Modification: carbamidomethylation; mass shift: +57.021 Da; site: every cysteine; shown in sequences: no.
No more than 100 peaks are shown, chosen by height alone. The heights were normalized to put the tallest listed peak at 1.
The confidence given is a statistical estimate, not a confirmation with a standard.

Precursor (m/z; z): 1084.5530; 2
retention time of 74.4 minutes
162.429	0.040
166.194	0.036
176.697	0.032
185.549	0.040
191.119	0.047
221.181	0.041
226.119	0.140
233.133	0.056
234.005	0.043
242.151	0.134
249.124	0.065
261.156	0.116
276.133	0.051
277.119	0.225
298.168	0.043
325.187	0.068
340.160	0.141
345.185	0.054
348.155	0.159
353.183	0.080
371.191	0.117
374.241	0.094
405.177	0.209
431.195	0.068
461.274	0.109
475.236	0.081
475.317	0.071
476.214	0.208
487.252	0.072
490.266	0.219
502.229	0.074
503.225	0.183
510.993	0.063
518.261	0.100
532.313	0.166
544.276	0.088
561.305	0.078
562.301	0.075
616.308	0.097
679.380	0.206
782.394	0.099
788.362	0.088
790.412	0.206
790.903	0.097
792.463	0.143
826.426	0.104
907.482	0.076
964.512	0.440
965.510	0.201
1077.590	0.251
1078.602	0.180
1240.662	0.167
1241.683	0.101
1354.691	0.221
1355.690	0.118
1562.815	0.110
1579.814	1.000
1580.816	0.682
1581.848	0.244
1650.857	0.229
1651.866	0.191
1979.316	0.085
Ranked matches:
* FEAGIAPQNYIGDIFASLGGK, probability 99%
Modified residues: none
Chemical formula: C100H150N24O30
Calculated monoisotopic mass: 2167.0950 Da
Precursor error: -1.6 ppm
Bond coverage: 16 of 20
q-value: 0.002
Organism: Gibberella zeae
Neutral mass: 2167.091 Da
What each peak is: int PQ = 226.119 | int AGI = 242.151 | a2 = 249.124 | y3 = 261.156 | b2 = 277.119 | int PQN = 340.160 | b3 = 348.155 | int EAGI = 371.191 | y4 = 374.241 | b4 = 405.177 | y5 = 461.274 | a5 = 490.266 | int PQNY = 503.225 | b5 = 518.261 | y6 = 532.313 | int PQNYI = 616.308 | y7 = 679.380 | y15++ = 790.412 | y8 = 792.463 | y9 = 907.482 | y10 = 964.512 | y10 13C = 965.510 | y11 = 1077.590 | y11 13C = 1078.602 | y12 = 1240.662 | y13 = 1354.691 | y13 13C = 1355.690 | y15 = 1579.814 | y15 13C = 1580.816 | y16 = 1650.857 | y16 13C = 1651.866

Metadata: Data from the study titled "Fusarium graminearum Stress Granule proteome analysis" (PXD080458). The specimen is from Fusarium graminearum. Sample conditions: extract: stress granule-enriched fraction. Proteins were digested with trypsin. Acquisition was done on Q Exactive.